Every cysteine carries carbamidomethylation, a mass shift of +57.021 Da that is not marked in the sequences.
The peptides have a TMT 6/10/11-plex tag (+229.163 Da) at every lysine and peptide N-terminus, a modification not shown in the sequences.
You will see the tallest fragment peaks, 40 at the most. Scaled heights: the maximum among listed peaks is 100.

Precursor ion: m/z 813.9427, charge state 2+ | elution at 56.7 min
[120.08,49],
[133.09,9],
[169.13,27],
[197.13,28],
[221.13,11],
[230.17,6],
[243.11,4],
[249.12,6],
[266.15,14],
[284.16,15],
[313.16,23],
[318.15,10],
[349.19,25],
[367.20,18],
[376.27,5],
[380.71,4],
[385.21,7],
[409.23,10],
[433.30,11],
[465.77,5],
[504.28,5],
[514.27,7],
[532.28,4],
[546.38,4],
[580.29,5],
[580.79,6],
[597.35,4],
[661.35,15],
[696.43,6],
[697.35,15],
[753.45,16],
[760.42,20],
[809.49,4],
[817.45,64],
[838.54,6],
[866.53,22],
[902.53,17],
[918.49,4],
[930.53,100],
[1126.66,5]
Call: NM[+15.9949]GLVGIPVSTFF (99%)
Modified residues: oxidation on M2
Formula: C73[13C]4H120N15[15N]O20S
Calculated mass: 1625.8690 Da
Share of listed intensity explained: 75%
Source protein: Kynurenine--oxoglutarate transaminase 1 (Kyat1, Q08415)
Organism: Rattus norvegicus
Neutral mass: 1625.871 Da
Termini: one end was not made by the enzyme
Ion assignments:
120.08: imm. F
169.13: internal PV-CO
197.13: internal PV
221.13: internal TF-CO
230.17: tag ion
249.12: internal TF
266.15: internal PVS-H2O
284.16: internal PVS
313.16: y2
385.21: internal PVST
532.28: internal PVSTF
597.35: b4-CH4SO
696.43: b5-CH4SO
697.35: y6
753.45: b6-CH4SO
760.42: b5
817.45: b6
866.53: b7-CH4SO
902.53: a7
930.53: b7
1126.66: b9

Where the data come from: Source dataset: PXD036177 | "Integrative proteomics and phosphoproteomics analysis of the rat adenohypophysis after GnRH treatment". The origin of the sample is Rattus norvegicus. Sample conditions: material: adenohypophysis; multiplexed conditions: negative control and GnRH (gonadorelin) treated. Enzymatic digestion was performed using trypsin. Spectra were recorded on Q Exactive HF using HCD fragmentation.